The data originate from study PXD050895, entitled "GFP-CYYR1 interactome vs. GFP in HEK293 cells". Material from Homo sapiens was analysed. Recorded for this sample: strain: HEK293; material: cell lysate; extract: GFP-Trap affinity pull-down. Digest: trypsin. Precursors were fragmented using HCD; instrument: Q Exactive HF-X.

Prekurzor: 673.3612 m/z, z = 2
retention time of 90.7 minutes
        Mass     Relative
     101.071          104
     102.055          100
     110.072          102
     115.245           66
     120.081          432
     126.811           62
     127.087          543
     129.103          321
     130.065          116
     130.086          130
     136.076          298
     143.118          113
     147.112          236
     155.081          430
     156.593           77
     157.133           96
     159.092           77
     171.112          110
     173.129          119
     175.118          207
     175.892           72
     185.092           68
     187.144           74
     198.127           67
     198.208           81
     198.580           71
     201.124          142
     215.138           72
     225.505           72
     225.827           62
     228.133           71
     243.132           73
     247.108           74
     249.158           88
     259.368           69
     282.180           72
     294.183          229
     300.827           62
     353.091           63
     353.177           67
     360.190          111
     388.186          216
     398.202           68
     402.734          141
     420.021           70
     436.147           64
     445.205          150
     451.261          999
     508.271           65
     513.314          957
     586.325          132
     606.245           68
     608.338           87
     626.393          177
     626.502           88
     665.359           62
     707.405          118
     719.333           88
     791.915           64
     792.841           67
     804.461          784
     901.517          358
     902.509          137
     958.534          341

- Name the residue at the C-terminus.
  It is lysine (K).

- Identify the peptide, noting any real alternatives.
  [Gln->pyro-Glu]-QYIGPPSAAAIFK (confident)

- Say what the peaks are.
  147.112 → y1
294.183 → y2
707.405 → y7
804.461 → y8
402.734 → y8 2+
901.517 → y9
451.261 → y9 2+
958.534 → y10
388.186 → b3
445.205 → b4
129.103 → y1-H2O
130.086 → y1-NH3
247.108 → a2
360.190 → a3
127.087 → internal GP-CO
143.118 → internal IG-CO
155.081 → internal GP
171.112 → internal IG
185.092 → internal PS
398.202 → internal PSAAA
101.071 → immonium Q
120.081 → immonium F
136.076 → immonium Y